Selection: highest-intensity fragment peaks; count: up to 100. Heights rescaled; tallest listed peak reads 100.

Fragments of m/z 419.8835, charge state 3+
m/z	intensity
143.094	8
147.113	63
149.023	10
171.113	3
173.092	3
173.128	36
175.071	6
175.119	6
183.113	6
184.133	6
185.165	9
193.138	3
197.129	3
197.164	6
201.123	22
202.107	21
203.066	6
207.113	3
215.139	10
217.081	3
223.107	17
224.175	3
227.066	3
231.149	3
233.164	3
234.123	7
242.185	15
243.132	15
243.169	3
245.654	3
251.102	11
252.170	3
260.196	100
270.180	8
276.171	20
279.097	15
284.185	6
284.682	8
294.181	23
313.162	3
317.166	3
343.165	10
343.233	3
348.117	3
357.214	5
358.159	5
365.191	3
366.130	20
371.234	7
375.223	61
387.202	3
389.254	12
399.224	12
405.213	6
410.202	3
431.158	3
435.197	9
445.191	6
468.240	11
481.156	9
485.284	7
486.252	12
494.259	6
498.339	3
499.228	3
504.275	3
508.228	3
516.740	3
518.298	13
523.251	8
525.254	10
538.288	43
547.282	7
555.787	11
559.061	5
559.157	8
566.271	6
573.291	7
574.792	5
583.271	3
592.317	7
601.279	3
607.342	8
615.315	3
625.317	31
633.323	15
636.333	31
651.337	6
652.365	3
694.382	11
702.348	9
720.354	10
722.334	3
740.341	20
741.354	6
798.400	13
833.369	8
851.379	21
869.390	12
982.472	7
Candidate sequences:
#1 FKLEDSYDLK 99%
Calculated monoisotopic mass: 1256.6289 Da
Intensity explained: 58%
Source protein: Serpin B10 (SERPINB10, P48595)
Position in protein: 294-303
Taxon: Homo sapiens
Annotation:
147.113 → y1
175.071 → internal-DS-CO
203.066 → internal-DS
215.139 → internal-LE-CO
223.107 → internal-SY-CO
242.185 → y2-H2O
243.132 → internal-LE
243.169 → y2-NH3
251.102 → internal-SY
260.196 → y2
276.171 → b2
279.097 → internal-YD
313.162 → y5++
317.166 → b5++
348.117 → internal-DSY-H2O
357.214 → y3-H2O
358.159 → internal-LED
366.130 → internal-DSY
375.223 → y3
389.254 → b3
435.197 → y7++
445.191 → internal-LEDS
481.156 → internal-DSYD
486.252 → internal-KLED
518.298 → b4
538.288 → y4
555.787 → y9++
615.315 → b5-H2O
625.317 → y5
633.323 → b5
702.348 → b6-H2O
720.354 → b6
722.334 → y6-H2O
740.341 → y6
851.379 → y7-H2O
869.390 → y7
982.472 → y8

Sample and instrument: Species sampled: Homo sapiens. The peptides come from proteins digested with trypsin. The method of fragmentation was HCD.